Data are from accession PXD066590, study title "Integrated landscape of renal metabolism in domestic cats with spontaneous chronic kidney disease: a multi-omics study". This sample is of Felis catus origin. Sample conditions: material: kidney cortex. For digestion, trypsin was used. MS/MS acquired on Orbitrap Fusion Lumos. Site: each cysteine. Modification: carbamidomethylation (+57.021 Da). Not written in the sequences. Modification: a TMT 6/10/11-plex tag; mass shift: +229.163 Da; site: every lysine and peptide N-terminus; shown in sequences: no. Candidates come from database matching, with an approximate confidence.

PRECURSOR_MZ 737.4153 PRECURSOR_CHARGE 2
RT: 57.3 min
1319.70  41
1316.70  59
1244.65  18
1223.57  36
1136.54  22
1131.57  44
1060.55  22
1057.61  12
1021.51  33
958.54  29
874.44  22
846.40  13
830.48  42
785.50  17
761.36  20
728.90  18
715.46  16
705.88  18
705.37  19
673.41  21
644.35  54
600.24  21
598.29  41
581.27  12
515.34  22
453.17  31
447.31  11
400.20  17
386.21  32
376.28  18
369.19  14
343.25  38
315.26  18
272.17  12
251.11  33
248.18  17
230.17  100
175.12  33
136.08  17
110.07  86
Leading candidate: LATLSDQVNQR
Confidence: very high
Could also be: none in contention
Mods: only the fixed ones; Formula: C59[13C]4H109N18[15N]O21; Theoretical neutral mass: 1472.8150 Da; Precursor error: +0.7 ppm; Matched intensity: 40%; From protein: Myosin XVIIIA (MYO18A, A0ABI8AK07); Location: 1592-1602; Species: Felis catus; Measured neutral mass: 1472.816 Da; Residues the ladder does not order: A2-T3, N9-Q10
Fragment assignments: y1 (175.12) | tag ion (230.17) | a1 (315.26) | b1 (343.25) | y3-NH3 (400.20) | b3 (515.34) | y5 (644.35) | b5 (715.46) | parent-NH3²⁺ (728.90) | b6 (830.48) | y7 (846.40) | b7 (958.54) | b8 (1057.61) | y10 (1131.57)